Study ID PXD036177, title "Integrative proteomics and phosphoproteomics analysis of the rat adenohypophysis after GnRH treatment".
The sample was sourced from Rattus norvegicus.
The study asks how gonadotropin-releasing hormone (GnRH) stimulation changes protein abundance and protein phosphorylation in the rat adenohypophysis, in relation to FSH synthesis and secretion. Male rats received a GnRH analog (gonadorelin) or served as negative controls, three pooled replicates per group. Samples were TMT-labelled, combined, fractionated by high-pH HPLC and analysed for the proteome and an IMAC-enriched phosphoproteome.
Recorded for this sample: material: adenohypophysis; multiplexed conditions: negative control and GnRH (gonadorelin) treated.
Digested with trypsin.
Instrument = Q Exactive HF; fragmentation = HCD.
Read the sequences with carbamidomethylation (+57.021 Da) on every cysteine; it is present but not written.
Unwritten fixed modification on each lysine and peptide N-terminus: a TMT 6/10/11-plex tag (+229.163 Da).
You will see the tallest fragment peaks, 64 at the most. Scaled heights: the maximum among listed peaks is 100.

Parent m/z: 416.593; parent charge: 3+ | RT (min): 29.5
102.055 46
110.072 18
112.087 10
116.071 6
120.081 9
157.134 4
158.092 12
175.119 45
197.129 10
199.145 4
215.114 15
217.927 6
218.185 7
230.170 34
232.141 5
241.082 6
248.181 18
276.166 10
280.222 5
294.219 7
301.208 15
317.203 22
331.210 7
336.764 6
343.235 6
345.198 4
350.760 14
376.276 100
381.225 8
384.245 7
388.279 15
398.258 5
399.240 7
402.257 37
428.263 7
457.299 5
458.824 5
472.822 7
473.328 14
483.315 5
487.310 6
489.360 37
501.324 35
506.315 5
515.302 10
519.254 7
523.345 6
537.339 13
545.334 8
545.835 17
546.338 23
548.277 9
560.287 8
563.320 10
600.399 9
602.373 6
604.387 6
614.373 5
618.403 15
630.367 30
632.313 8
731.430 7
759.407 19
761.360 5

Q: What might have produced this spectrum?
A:
* ATVEELK - 99%

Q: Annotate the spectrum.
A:
- 102.06: immonium E
- 230.17: cleaved tag
- 301.21: b1
- 376.28: y1
- 384.25: b2-H2O
- 402.26: b2
- 473.33: a3
- 483.32: b3-H2O
- 489.36: y2
- 501.32: b3
- 600.40: y3-H2O
- 602.37: a4
- 618.40: y3
- 630.37: b4
- 759.41: b5

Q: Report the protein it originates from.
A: Luc7-like protein (Luc7l3, D3ZFB2), residues 225 to 231; it is shared, with other genes numbering 1.